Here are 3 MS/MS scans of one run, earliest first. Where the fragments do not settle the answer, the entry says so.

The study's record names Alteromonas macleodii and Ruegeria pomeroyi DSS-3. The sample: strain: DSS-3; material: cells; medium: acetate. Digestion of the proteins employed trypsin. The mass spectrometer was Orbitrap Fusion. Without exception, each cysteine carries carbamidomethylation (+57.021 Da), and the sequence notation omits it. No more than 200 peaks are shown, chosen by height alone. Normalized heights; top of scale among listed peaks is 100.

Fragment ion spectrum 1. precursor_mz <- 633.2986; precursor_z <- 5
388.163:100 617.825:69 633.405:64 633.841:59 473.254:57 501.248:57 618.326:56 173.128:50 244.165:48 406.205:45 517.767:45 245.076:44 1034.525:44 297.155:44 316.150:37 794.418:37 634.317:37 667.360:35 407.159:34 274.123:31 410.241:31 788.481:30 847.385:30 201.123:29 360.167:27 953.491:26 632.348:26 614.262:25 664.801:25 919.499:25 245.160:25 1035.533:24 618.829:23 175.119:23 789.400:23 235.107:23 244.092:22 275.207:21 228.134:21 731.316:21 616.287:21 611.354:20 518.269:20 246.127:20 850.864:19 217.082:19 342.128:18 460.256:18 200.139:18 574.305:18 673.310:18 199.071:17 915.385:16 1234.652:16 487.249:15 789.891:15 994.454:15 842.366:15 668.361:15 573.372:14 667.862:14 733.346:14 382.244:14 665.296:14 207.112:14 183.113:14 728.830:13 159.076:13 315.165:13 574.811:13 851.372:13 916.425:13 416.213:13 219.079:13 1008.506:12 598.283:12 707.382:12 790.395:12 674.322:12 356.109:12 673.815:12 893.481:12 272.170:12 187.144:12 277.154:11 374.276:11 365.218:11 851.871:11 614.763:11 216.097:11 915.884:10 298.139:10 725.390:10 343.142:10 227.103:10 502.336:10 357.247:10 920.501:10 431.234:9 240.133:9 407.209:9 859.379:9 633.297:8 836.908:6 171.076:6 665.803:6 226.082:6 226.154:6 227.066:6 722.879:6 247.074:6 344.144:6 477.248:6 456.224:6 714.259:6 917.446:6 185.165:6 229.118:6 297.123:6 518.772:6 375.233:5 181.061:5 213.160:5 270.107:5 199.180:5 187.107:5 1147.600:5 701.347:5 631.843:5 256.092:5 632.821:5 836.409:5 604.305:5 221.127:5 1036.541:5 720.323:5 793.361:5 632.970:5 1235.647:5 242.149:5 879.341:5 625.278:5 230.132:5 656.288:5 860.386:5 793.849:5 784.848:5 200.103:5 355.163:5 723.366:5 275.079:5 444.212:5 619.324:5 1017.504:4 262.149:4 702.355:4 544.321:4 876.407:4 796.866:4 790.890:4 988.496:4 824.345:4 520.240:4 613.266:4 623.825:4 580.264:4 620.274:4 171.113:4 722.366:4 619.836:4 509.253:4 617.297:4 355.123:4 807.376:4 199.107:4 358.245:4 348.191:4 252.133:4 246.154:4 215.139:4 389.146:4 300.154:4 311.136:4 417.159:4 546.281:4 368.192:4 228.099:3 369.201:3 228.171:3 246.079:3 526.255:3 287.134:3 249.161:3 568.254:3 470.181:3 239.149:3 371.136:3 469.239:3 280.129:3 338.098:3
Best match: no peptide assigned

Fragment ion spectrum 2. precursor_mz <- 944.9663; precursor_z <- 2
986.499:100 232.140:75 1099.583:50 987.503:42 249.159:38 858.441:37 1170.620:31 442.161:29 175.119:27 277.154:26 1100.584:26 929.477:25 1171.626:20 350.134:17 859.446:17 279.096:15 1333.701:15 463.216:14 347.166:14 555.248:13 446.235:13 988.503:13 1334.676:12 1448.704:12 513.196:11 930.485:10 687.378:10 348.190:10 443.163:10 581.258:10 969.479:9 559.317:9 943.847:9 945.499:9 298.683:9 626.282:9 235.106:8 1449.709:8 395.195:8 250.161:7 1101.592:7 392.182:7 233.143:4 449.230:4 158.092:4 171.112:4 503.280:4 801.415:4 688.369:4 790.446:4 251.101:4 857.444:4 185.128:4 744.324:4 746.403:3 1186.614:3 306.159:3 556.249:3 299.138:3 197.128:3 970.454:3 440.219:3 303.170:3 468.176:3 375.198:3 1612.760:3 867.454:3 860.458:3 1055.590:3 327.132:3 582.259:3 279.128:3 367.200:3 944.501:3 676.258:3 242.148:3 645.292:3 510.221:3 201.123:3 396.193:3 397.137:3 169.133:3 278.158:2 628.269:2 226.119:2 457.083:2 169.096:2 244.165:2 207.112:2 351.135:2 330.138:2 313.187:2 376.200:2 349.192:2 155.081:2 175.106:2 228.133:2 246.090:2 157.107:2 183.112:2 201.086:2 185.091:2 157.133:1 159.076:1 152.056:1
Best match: LYYDYALGAGNGALVDGR with an M+1 precursor [99%]
Identified fragments: y1-H2O (157.107); AL-CO internal (157.133); y1-NH3 (158.092); LG internal (171.112); y1 (175.119); AL internal (185.128); YA-CO internal (207.112); y2 (232.140); y2 13C (233.143); YA internal (235.106); ALG internal (242.148); a2 (249.159); a2 13C (250.161); YD-CO internal (251.101); b2 (277.154); b2 13C (278.158); YD internal (279.096); YY-CO internal (299.138); ALGA internal (313.187); YY internal (327.132); y3-NH3 (330.138); y3 (347.166); YAL internal (348.190); YAL internal 13C (349.192); DYA internal (350.134); DYA internal 13C (351.135); b3 (440.219); YYD internal (442.161); YYD internal 13C (443.163); y4 (446.235); DYAL internal (463.216); YDYA internal (513.196); b4 (555.248); b4 13C (556.249); y5 (559.317); y7 (687.378); y8 (801.415); y9 (858.441); y9 13C (859.446); y10 (929.477); y10 13C (930.485); y11-NH3 (969.479); y11 (986.499); y11 13C (987.503); y11 13C2 (988.503); y12 (1099.583); y12 13C (1100.584); y12 13C2 (1101.592); y13 (1170.620); y13 13C (1171.626); y15 (1448.704); y15 13C (1449.709)

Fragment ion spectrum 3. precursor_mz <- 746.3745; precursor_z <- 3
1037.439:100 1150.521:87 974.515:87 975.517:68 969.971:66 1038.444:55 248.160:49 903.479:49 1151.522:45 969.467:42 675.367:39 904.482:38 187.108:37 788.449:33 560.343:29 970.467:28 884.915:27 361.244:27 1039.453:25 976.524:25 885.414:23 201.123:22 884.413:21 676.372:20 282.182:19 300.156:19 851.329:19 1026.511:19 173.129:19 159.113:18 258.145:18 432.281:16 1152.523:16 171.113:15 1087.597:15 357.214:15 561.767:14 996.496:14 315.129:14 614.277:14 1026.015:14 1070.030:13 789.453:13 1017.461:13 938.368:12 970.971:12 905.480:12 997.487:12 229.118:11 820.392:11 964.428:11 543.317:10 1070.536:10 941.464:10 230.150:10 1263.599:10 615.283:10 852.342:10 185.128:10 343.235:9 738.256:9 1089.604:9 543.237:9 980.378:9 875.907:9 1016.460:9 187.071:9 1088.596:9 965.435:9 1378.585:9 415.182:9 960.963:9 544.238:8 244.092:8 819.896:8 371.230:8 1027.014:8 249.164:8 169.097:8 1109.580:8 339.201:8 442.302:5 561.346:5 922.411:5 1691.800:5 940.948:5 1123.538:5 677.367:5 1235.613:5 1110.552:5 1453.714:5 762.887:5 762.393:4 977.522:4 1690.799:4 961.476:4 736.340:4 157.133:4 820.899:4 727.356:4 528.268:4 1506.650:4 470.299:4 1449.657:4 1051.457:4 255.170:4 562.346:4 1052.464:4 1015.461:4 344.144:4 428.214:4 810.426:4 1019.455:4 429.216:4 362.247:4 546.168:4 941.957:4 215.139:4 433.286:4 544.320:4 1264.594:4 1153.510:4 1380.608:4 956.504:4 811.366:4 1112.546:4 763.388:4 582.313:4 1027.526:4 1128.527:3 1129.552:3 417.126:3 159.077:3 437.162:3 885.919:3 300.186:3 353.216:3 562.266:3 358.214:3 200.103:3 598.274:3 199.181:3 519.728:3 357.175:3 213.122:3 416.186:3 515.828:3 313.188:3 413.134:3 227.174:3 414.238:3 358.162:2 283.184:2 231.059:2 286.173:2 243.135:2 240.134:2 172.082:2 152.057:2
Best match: VSIGIEDADDLIADLDQALTK, carrying a sodium ion in place of a proton (+21.982 Da) at an undetermined site [90%]
Identified fragments: IA-CO internal (157.133); DA-CO internal (159.077); a2 (159.113); b2-H2O (169.097); IG internal (171.113); SI-CO internal (173.129); IA internal (185.128); DA internal (187.071); b2 (187.108); LI-CO internal (199.181); QA internal (200.103); SI internal (201.123); LT internal (215.139); LI internal (227.174); DL internal (229.118); y2-H2O (230.150); SIG-H2O internal (240.134); IE internal (243.135); DQ internal (244.092); y2 (248.160); y2 13C (249.164); SIG internal (258.145); b3-H2O (282.182); b3-H2O 13C (283.184); ALT internal (286.173); GIE internal (300.156); QAL internal (313.188); DQA internal (315.129); b4-H2O (339.201); y3-H2O (343.235); DLD internal (344.144); LDQ internal (357.175); b4 (357.214); IED internal (358.162); b4 13C (358.214); y3 (361.244); y3 13C (362.247); SIGI internal (371.230); GIED internal (415.182); GIED internal 13C (416.186); LDQA internal (428.214); y4 (432.281); y4 13C (433.286); AD(+21.98)DL internal (437.162); a5 (442.302); b5 (470.299); y5-NH3 (543.317); y5-NH3 13C (544.320); y5 (560.343); y5 13C (561.346); y6 (675.367); y6 13C (676.372); y7 (788.449); y7 13C (789.453); y15++ (819.896); y15++ 13C (820.392); y15++ 13C2 (820.899); y16-NH3++ (875.907); y16++ (884.413); y16++ 13C (884.915); y16++ 13C2 (885.414); y16++ 13C3 (885.919); y8 (903.479); y8 13C (904.482); y8 13C2 (905.480); b9 (922.411); y17++ (940.948); y9-H2O (956.504); y18-NH3++ (960.963); y18++ (969.467); y18++ 13C (969.971); y18++ 13C2 (970.467); y18++ 13C3 (970.971); y9 (974.515); y9 13C (975.517); y9 13C2 (976.524); y9 13C3 (977.522); y19++ (1026.015); y19++ 13C (1026.511); y19++ 13C2 (1027.014); b10 (1037.439); b10 13C (1038.444); b10 13C2 (1039.453); y10 (1087.597); y10 13C (1088.596); y10 13C2 (1089.604); b11 (1150.521); b11 13C (1151.522); b11 13C2 (1152.523); a12 (1235.613); b12 (1263.599); b12 13C (1264.594); b14 (1449.657)